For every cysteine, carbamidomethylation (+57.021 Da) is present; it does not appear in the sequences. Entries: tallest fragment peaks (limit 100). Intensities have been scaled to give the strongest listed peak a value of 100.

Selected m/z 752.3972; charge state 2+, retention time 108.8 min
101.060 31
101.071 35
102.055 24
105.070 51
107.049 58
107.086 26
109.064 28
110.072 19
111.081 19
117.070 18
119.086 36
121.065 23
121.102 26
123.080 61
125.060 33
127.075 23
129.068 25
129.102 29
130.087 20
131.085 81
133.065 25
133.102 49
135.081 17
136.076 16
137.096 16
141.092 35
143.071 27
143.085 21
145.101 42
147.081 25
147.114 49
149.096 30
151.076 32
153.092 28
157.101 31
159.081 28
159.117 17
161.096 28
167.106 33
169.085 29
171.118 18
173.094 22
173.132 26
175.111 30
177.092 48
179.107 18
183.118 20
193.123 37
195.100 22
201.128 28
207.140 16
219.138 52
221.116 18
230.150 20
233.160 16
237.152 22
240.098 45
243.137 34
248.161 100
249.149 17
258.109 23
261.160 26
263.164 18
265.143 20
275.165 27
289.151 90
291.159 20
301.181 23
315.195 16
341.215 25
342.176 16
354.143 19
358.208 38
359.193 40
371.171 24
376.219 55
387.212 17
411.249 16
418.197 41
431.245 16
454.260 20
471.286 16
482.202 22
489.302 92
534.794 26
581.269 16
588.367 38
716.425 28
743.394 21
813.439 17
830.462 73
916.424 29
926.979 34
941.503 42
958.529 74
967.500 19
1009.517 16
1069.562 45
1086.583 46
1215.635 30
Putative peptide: [Formyl]-FLEQQNQVLQTK
Match confidence: 85%
Runners-up: something unlisted (prob. 15%)
Precursor mass error: +4.6 ppm
Share of listed intensity explained: 38%
Backbone bonds with an ion: 10 of 11
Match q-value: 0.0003
Interpreted peaks:
m/z 147.114: y1
m/z 248.161: y2
m/z 376.219: y3
m/z 489.302: y4
m/z 588.367: y5
m/z 716.425: y6
m/z 830.462: y7
m/z 958.529: y8
m/z 1086.583: y9
m/z 1215.635: y10
m/z 289.151: b2
m/z 418.197: b3
m/z 916.424: b7
m/z 129.102: y1-18
m/z 130.087: y1-17
m/z 230.150: y2-18
m/z 358.208: y3-18
m/z 359.193: y3-17
m/z 471.286: y4-18
m/z 813.439: y7-17
m/z 941.503: y8-17
m/z 1069.562: y9-17
m/z 534.794: y9-18^2+
m/z 261.160: a2
m/z 743.394: precursor-18^2+
m/z 341.215: internal QVL
m/z 342.176: internal NQV
m/z 101.071: imm Q
m/z 102.055: imm E

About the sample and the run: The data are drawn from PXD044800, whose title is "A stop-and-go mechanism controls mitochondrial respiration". The origin of the sample is Saccharomyces cerevisiae. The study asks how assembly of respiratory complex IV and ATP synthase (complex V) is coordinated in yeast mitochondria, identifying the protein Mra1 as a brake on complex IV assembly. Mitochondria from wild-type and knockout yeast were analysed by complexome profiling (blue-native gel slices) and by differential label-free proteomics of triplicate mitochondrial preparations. The sample: material: mitochondria. Protease used: trypsin. Instrument = Orbitrap Exploris 480.